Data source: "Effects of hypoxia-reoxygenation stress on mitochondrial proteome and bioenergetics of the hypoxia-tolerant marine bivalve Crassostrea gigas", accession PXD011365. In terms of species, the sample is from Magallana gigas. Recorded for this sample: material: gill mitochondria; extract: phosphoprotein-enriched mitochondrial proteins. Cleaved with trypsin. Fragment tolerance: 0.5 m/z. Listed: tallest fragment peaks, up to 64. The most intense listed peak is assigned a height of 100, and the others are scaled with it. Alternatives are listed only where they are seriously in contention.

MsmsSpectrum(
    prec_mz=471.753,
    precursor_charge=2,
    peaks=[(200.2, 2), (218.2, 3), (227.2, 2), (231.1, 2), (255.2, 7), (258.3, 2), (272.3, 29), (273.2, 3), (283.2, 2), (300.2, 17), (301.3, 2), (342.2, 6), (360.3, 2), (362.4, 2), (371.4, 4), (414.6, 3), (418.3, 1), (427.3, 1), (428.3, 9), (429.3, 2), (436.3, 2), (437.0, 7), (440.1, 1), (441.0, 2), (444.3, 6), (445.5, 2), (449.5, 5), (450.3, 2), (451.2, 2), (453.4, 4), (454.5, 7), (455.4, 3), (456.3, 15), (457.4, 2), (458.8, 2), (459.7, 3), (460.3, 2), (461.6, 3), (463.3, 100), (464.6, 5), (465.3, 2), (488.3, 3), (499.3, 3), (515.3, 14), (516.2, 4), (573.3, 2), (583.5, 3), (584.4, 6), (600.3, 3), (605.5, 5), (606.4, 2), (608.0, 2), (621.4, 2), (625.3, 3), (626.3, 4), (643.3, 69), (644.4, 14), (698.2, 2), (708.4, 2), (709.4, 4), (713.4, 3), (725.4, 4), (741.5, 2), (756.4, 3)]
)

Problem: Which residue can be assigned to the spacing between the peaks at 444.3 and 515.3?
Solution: Peak-to-peak difference 71.0; matches alanine (A), residue mass 71.0.

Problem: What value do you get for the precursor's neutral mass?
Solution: Mass (neutral) 941.491 Da, computed as (m/z − 1.00728) × 2.

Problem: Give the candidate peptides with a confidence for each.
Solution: WIQAPEAK
Confidence in the match: highly likely, 90%
Competing matches: -

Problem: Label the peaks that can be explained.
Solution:
| m/z | ion |
|---|---|
| 218.2 | y2 |
| 272.3 | a2 |
| 300.2 | b2 |
| 428.3 | b3 |
| 429.3 | b3+i |
| 444.3 | y4 |
| 499.3 | b4 |
| 515.3 | y5 |
| 516.2 | y5+i |
| 625.3 | y6-18 |
| 626.3 | y6-17 |
| 643.3 | y6 |
| 644.4 | y6+i |
| 708.4 | b6-17 |
| 725.4 | b6 |
| 756.4 | y7 |

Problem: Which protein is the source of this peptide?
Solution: Small ribosomal subunit protein mS29 (A0A8W8I0Q6), residues 356 to 363; the same sequence is also encoded elsewhere (other genes: 1).

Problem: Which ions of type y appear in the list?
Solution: y2, y4, y5, y6 and y7.

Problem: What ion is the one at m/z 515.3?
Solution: The ion y5 gives the peak at m/z 515.3; it corresponds to the last 5 residues (APEAK), charge 1+.

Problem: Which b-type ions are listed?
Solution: b2, b3, b4 and b6.